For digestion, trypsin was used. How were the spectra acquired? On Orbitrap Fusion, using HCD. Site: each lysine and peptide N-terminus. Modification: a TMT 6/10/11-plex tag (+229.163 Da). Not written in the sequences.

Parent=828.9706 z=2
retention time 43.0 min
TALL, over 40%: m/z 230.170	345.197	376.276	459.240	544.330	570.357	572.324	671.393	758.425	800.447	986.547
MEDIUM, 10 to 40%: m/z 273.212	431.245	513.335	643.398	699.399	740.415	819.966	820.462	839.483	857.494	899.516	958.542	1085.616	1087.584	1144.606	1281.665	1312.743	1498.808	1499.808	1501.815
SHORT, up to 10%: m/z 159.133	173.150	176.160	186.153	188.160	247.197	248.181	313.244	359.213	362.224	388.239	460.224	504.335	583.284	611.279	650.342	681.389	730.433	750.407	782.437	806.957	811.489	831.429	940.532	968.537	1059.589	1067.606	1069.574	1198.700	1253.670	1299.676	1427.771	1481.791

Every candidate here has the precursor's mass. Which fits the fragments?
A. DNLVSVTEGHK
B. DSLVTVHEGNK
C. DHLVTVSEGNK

Option A, DNLVSVTEGHK.

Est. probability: 99%
Annotation:
y1+ 376.276
y2+ 513.335
y3+ 570.357
y4+ 699.399
y5+ 800.447
y6+ 899.516
y7+ 986.547
y8+ 1085.616
y9+ 1198.700
y10+ 1312.743
b1+ 345.197
b2+ 459.240
b3+ 572.324
b4+ 671.393
b5+ 758.425
b6+ 857.494
b7+ 958.542
b8+ 1087.584
b9+ 1144.606
b10+ 1281.665
y4-H2O+ 681.389
y5-H2O+ 782.437
y7-H2O+ 968.537
y8-H2O+ 1067.606
b5-H2O+ 740.415
b6-H2O+ 839.483
b7-H2O+ 940.532
b8-H2O+ 1069.574
a2+ 431.245
a3+ 544.330
a4+ 643.398
a5+ 730.433
a8+ 1059.589
a10+ 1253.670
precursor-H2O++ 819.966
precursor-NH3++ 820.462
whole tag 230.170